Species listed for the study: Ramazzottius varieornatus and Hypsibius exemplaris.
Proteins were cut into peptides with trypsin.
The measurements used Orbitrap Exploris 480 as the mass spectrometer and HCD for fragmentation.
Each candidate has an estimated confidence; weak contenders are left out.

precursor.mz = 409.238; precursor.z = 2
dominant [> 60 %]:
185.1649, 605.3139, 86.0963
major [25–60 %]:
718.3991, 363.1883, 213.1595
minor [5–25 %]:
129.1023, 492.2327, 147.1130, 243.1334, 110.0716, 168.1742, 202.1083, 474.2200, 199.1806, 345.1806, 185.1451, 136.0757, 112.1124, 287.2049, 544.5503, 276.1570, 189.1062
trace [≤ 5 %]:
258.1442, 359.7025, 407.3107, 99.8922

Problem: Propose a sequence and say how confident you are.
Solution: VLLESEK
Estimated confidence: 99%

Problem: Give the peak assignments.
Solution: y1 +K at 147.1130 | y2 +E at 276.1570 | y3 +S at 363.1883 | y4 +E at 492.2327 | y5 +L at 605.3139 | y6 +L at 718.3991 | y6(2+) at 359.7025 | b2 +VL at 213.1595 | y1-H2O at 129.1023 | y2-H2O at 258.1442 | y3-H2O at 345.1806 | y4-H2O at 474.2200 | a2 at 185.1649 | int(LE) at 243.1334 | Imm-L/I at 86.0963

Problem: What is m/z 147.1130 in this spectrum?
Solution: The ion observed at m/z 147.1130 is y1. It represents the last residue (K), charge 1+.